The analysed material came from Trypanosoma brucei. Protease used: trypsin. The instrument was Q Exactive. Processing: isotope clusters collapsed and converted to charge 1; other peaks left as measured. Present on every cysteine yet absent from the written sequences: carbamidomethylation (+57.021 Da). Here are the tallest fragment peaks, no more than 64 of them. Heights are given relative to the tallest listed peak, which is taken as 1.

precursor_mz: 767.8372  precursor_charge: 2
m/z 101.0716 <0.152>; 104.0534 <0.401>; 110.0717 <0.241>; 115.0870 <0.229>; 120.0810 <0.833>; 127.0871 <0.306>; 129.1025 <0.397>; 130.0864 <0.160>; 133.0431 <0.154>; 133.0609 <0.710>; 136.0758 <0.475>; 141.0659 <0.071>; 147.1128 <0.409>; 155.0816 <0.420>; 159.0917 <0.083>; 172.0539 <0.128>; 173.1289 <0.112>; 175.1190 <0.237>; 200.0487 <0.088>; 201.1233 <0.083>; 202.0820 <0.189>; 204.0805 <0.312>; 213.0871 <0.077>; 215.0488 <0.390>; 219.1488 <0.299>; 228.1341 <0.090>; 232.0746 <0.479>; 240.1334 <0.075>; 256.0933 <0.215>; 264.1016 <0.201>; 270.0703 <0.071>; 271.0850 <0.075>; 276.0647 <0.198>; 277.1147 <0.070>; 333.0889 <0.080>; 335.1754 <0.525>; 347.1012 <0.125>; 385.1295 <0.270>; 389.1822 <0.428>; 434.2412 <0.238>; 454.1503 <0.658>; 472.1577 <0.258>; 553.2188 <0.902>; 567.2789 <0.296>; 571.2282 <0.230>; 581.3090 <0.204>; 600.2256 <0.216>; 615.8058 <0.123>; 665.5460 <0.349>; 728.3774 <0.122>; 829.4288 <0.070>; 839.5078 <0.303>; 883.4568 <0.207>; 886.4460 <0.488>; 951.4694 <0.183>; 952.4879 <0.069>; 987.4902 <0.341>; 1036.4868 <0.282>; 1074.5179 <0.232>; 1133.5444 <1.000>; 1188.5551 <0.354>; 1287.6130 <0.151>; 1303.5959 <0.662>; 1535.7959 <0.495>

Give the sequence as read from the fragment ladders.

The precursor at m/z 767.8372, charge 2+, has a neutral mass of 1533.660 Da.

y ions in order from the C-terminus, measured from water plus a proton (19.018):
y1 147.1128: +128.0950 = K
y3 335.1754: +188.0626 = a gap that could be G + M, or S + T
y4 434.2412: +99.0658 = V
y5 581.3090: +147.0678 = F
y6 728.3774: +147.0684 = F
y7 829.4288: +101.0514 = T
y8 886.4460: +57.0172 = G
y9 987.4902: +101.0442 = T
y10 1074.5179: +87.0277 = S
y? 1188.5551: +114.0372 = perhaps N, or G + G
y? 1303.5959: +115.0408 = D
Taking the last y ion from MH+ leaves 231.07 = a gap that could be A + C(+57.02)

b ladder as read from the N-terminus, with a proton (1.007) as the base:
b2 232.0746: +231.0673 = a gap that could be A + C(+57.02)
b3 347.1012: +115.0266 = D

Result: [gap 231.0673]D[gap 114.0372]STGTFFV[gap 188.0626]K, incomplete where a mass is shown.

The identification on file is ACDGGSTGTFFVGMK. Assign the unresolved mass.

- AC[Carbamidomethyl]: calculated 231.068, observed 231.0673
- GG: calculated 114.043, observed 114.0372
- GM: calculated 188.062, observed 188.0626
Peptide mass: 1533.659 Da (calculated).

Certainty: firm, 99%
Peak identities:
* 147.1128 = y1
* 335.1754 = y3
* 434.2412 = y4
* 581.3090 = y5
* 728.3774 = y6
* 829.4288 = y7
* 886.4460 = y8
* 987.4902 = y9
* 1074.5179 = y10
* 1188.5551 = y12
* 1303.5959 = y13
* 232.0746 = b2
* 347.1012 = b3
* 129.1025 = y1-H2O
* 130.0864 = y1-NH3
* 204.0805 = a2
* 202.0820 = int GGS
* 104.0534 = immonium M
* 120.0810 = immonium F
* 133.0431 = immonium C(cam)